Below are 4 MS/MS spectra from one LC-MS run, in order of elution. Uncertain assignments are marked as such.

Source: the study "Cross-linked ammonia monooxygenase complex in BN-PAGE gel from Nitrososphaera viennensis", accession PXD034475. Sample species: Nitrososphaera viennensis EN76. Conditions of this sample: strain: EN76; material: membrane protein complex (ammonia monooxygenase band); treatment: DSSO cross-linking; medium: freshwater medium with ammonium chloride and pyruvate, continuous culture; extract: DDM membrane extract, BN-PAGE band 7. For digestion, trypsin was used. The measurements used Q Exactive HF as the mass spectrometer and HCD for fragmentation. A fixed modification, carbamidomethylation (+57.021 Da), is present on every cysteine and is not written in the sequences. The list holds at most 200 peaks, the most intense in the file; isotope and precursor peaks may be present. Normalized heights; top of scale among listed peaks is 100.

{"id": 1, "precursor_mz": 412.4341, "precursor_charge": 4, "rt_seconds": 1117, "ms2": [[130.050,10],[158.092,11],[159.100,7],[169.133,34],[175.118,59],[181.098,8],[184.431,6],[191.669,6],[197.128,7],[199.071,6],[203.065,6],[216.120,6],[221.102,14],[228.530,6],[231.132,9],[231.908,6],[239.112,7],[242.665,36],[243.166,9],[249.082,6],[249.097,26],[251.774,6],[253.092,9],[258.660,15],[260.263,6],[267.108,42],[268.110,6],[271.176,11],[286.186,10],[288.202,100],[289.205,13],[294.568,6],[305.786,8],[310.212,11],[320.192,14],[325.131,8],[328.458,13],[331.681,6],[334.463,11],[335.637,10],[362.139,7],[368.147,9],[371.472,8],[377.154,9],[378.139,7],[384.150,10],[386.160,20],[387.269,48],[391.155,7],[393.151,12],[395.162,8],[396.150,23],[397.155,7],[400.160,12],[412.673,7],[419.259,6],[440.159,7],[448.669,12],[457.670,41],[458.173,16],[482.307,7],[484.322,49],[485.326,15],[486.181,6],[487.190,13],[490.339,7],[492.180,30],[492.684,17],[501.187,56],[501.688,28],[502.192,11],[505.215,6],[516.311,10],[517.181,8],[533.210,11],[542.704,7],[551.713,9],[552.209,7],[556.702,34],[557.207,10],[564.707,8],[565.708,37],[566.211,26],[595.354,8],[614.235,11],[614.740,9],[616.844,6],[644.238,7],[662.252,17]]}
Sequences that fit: {"HEYGTMAYSGFDIR": "30%"}
Peak annotations:
y_1-NH3+: 158.092
y_1+: 175.118
a_2+: 239.112
b_2-H2O+: 249.097
b_2+: 267.108
b_2+ 13C: 268.110
y_2-NH3+: 271.176
y_2+: 288.202
y_2+ 13C: 289.205
b_4+: 487.190

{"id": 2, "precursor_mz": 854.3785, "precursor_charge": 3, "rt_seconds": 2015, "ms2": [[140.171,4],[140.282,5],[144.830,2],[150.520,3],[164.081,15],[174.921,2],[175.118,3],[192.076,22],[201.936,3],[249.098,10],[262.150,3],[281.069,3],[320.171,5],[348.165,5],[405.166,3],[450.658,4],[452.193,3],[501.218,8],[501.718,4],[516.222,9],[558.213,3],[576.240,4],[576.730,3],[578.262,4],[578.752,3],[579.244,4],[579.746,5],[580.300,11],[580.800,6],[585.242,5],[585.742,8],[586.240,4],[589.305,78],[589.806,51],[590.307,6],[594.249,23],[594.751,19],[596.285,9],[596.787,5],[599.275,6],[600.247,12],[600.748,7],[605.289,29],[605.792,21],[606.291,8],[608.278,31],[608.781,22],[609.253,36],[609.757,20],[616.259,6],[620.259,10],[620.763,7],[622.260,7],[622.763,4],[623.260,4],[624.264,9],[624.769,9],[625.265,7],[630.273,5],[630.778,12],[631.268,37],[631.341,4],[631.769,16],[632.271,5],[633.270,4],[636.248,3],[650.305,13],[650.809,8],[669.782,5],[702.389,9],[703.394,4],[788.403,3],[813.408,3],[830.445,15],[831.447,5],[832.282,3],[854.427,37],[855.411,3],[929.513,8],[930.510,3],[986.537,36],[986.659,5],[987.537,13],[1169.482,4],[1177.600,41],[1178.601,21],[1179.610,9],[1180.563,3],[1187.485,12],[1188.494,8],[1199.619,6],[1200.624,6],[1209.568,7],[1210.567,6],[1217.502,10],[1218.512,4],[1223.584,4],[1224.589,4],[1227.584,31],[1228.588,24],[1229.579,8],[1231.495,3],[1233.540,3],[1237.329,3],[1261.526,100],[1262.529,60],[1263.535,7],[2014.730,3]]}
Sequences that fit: unknown

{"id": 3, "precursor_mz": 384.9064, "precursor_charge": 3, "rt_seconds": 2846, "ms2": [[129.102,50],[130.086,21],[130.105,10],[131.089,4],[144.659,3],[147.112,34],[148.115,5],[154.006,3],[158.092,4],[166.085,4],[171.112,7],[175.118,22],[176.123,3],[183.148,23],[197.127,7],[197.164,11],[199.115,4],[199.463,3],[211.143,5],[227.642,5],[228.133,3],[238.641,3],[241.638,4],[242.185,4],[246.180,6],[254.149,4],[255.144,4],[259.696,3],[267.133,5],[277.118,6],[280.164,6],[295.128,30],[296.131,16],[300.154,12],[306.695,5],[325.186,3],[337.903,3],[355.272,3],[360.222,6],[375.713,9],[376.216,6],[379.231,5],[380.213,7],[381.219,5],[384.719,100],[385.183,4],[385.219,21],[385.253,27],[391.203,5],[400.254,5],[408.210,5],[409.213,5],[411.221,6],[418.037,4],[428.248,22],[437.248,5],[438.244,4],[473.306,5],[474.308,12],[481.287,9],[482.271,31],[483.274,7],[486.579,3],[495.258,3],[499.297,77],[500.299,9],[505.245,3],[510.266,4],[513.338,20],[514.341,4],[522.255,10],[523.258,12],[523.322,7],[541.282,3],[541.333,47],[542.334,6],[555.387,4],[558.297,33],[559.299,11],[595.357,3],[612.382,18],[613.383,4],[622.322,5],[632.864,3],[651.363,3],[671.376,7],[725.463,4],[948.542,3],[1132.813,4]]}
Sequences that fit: {"NTLVILLNPR": "70%"}
Peak annotations:
y_1-NH3+: 158.092
y_1+: 175.118
y_1+ 13C: 176.123
y_4-NH3++: 241.638
y_2-NH3+: 255.144
y_5++: 306.695
LNP internal: 325.186
precursor-NH3+++: 379.231
a_4+: 400.254
b_4-NH3+: 411.221
b_4+: 428.248
y_4-H2O+: 481.287
y_4-NH3+: 482.271
y_4-NH3+ 13C: 483.274
y_4+: 499.297
y_4+ 13C: 500.299
a_5+: 513.338
a_5+ 13C: 514.341
b_5-H2O+: 523.322
b_5+: 541.333
b_5+ 13C: 542.334
y_5-NH3+: 595.357
y_5+: 612.382
y_5+ 13C: 613.383
y_6+: 725.463

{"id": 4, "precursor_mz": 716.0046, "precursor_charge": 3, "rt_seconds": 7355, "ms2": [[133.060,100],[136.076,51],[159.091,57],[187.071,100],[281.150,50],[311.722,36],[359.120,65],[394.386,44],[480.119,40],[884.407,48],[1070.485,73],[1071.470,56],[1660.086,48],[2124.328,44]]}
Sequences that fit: no reliable match